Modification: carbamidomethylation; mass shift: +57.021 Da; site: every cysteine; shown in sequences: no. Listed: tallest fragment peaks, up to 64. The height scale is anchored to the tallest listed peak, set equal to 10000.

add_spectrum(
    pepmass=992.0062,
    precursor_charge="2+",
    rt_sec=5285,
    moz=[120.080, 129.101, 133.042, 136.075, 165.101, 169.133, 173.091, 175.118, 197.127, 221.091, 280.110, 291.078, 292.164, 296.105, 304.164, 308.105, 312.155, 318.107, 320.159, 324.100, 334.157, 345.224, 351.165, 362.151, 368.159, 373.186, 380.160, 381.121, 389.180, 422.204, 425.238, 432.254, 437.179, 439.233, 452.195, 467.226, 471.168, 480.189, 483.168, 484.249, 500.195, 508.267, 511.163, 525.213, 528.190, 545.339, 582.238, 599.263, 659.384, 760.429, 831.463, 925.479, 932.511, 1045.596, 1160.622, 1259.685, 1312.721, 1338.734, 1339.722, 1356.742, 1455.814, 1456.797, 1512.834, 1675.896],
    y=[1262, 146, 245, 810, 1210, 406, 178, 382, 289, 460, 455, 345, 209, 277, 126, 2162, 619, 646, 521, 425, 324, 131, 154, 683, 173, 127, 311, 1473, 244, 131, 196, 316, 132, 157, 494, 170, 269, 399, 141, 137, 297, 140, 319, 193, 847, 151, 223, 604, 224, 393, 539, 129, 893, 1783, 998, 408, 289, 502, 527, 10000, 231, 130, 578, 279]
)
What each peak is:
imm F	120.080
imm C(cam)	133.042
imm Y	136.075
VP-CO internal	169.133
TA internal	173.091
y1	175.118
VP internal	197.127
YG internal	221.091
a2	280.110
CY-CO internal	296.105
b2	308.105
PVD internal	312.155
YGV internal	320.159
CY internal	324.100
y3	345.224
CYG internal	381.121
PVDL internal	425.238
y4	432.254
b3	471.168
CYGV internal	480.189
a4	500.195
b4	528.190
y5	545.339
y6	659.384
y7	760.429
y8	831.463
y9	932.511
y10	1045.596
y11	1160.622
y12	1259.685
y13-H2O	1338.734
y13-NH3	1339.722
y13	1356.742
y14	1455.814
y15	1512.834
y16	1675.896
Suggested sequence: FCYGVPVDLTATNISGLR - secure
Modifications: only the fixed ones
Molecular formula: C88H139N23O27S
Error: +2.4 ppm
Intensity explained: 79%
Backbone bonds with an ion: 15 of 17

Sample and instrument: Sample origin: Arabidopsis thaliana. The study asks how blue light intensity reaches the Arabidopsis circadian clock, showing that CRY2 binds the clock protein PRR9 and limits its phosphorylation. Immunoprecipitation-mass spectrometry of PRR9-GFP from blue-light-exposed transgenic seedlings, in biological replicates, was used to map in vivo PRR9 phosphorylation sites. The sample: genotype: PRR9:PRR9-GFP transgenic; material: seedlings; treatment: blue light 40 µmol m-2 s-1; time: 5 h blue light from ZT0 (ZT5); medium: MS medium with 3% sucrose; extract: GFP-Trap immunoprecipitation of PRR9-GFP, on-bead trypsin digest. The proteins had been digested by trypsin. The measurements used Orbitrap Fusion Lumos as the mass spectrometer and HCD for fragmentation.